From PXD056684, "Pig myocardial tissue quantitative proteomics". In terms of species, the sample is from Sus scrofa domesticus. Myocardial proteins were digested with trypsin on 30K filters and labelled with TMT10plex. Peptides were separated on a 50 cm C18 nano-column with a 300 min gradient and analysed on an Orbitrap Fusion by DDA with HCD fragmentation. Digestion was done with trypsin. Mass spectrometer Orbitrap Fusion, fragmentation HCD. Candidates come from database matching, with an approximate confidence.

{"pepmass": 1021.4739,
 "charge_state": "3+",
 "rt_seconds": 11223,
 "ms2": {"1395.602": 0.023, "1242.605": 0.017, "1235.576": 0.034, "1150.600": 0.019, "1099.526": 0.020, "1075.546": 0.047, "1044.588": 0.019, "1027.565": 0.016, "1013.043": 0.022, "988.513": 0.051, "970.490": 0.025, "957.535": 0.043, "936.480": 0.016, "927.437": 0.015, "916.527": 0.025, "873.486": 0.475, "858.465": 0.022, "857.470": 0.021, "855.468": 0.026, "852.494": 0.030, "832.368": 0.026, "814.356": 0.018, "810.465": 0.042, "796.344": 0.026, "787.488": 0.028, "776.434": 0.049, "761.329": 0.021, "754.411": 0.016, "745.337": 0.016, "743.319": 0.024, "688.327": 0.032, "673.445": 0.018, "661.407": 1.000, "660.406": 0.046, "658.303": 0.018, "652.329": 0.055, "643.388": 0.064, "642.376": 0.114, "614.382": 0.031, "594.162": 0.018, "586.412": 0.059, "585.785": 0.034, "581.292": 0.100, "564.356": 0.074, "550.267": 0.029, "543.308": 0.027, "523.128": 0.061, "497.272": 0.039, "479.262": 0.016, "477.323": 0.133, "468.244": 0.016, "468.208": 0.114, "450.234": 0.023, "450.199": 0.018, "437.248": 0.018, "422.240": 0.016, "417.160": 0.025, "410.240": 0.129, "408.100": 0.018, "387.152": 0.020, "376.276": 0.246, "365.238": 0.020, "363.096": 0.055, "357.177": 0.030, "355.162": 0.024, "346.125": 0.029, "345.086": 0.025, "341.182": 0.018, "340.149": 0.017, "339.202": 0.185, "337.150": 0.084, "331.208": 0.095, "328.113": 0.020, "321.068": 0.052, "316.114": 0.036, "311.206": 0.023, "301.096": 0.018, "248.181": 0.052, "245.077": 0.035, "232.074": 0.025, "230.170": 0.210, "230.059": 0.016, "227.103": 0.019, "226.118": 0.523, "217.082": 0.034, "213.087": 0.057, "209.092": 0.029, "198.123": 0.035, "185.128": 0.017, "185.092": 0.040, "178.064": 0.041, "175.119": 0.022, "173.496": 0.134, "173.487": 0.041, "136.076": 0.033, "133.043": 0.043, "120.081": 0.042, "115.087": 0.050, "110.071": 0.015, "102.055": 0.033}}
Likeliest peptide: [Acetyl]-AEPQLASSGLTDEAALAC[Carbamidomethyl]C[Carbamidomethyl]SDPDPSTK[TMT6plex], 0.99
Modified residues: acetylation on the N-terminus, carbamidomethylation on C18, carbamidomethylation on C19 and a TMT 6/10/11-plex tag on K27 | Formula: C123[13C]4H205N32[15N]O50S2 | Precursor error: -2.0 ppm | Intensity explained: 73% | Bond coverage: 14 of 26 | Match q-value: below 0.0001 | Protein match: Lactoylglutathione lyase (GLO1, A0A0B8RTN5) | Residues: 2-28 | Observed mass: 3061.400 Da
Peak assignments: immonium E at 102.055; immonium C(cam) at 133.043; internal PS at 185.092; internal LA at 185.128; internal PQ-CO at 198.123; internal EP-H2O at 209.092; internal DP at 213.087; internal TD at 217.082; internal PQ at 226.118; internal EP at 227.103; whole tag at 230.170; internal AC[Carbamidomethyl] at 232.074; internal DE at 245.077; internal DEA at 316.114; internal C[Carbamidomethyl]C[Carbamidomethyl] at 321.068; internal DPD at 328.113; y4++ at 331.208; internal EPQ-H2O at 337.150; internal PQL at 339.202; b3 at 340.149; internal C[Carbamidomethyl]SD-H2O at 345.086; internal TDE at 346.125; internal EPQ at 355.162; internal C[Carbamidomethyl]SD at 363.096; y1 at 376.276; internal DEAA at 387.152; internal C[Carbamidomethyl]C[Carbamidomethyl]S at 408.100; internal PQLA at 410.240; internal TDEA at 417.160; y6++ at 437.248; b4-H2O at 450.199; b4 at 468.208; internal EPQL at 468.244; y2 at 477.323; internal PQLAS at 497.272; internal C[Carbamidomethyl]C[Carbamidomethyl]SD at 523.128; y3 at 564.356; b5 at 581.292; b6 at 652.329; y4 at 661.407; y5 at 776.434; y6 at 873.486; y7 at 988.513; y8 at 1075.546; y9 at 1235.576; y10 at 1395.602